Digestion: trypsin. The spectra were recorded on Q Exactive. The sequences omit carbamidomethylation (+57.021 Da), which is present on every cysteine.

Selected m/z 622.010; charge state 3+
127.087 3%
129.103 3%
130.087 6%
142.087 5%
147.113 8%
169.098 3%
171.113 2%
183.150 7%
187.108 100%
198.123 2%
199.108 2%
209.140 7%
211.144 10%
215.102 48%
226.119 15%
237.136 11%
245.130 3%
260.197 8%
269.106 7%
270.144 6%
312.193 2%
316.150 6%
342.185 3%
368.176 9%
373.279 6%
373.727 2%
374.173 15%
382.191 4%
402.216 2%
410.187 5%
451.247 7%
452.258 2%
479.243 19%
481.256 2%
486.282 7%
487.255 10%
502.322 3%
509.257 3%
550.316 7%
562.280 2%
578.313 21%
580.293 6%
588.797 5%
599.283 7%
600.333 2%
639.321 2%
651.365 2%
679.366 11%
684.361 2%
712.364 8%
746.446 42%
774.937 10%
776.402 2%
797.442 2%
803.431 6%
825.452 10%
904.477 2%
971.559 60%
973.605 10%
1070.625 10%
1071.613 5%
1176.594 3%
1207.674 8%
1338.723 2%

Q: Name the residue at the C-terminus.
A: Lysine [K].

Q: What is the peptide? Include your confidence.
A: DVTPLMHVPQPFEILK
Chance of being right: 99%
Close rivals: none close

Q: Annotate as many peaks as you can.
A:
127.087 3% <n/a>
129.103 3% <y1-H2O>
130.087 6% <y1-NH3>
142.087 5% <n/a>
147.113 8% <y1>
169.098 3% <n/a>
171.113 2% <int. TP-CO>
183.150 7% <int. PL-CO>
187.108 100% <a2>
198.123 2% <int. PQ-CO>
199.108 2% <int. TP>
209.140 7% <int. HV-CO>
211.144 10% <int. PL>
215.102 48% <b2>
226.119 15% <int. PQ>
237.136 11% <int. HV>
245.130 3% <int. LM>
260.197 8% <y2>
269.106 7% <int. MH>
270.144 6% <n/a>
312.193 2% <int. TPL>
316.150 6% <b3>
342.185 3% <int. PLM>
368.176 9% <int. MHV>
373.279 6% <y3>
373.727 2% <y6 2+>
374.173 15% <int. PFE>
382.191 4% <int. LMH>
402.216 2% <n/a>
410.187 5% <n/a>
451.247 7% <n/a>
452.258 2% <n/a>
479.243 19% <int. PLMH>
481.256 2% <int. LMHV>
486.282 7% <y8 2+>
487.255 10% <int. PFEI>
502.322 3% <y4>
509.257 3% <n/a>
550.316 7% <n/a>
562.280 2% <n/a>
578.313 21% <int. PLMHV>
580.293 6% <n/a>
588.797 5% <n/a>
599.283 7% <int. PQPFE>
600.333 2% <n/a>
639.321 2% <b6-H2O>
651.365 2% <n/a>
679.366 11% <n/a>
684.361 2% <n/a>
712.364 8% <int. PQPFEI>
746.446 42% <y6>
774.937 10% <y13 2+>
776.402 2% <n/a>
797.442 2% <n/a>
803.431 6% <n/a>
825.452 10% <y14 2+>
904.477 2% <n/a>
971.559 60% <y8>
973.605 10% <n/a>
1070.625 10% <y9>
1071.613 5% <n/a>
1176.594 3% <n/a>
1207.674 8% <y10>
1338.723 2% <y11>

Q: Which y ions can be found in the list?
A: y1, y2, y3, y4, y6, y8, y9, y10, y11, y13 and y14.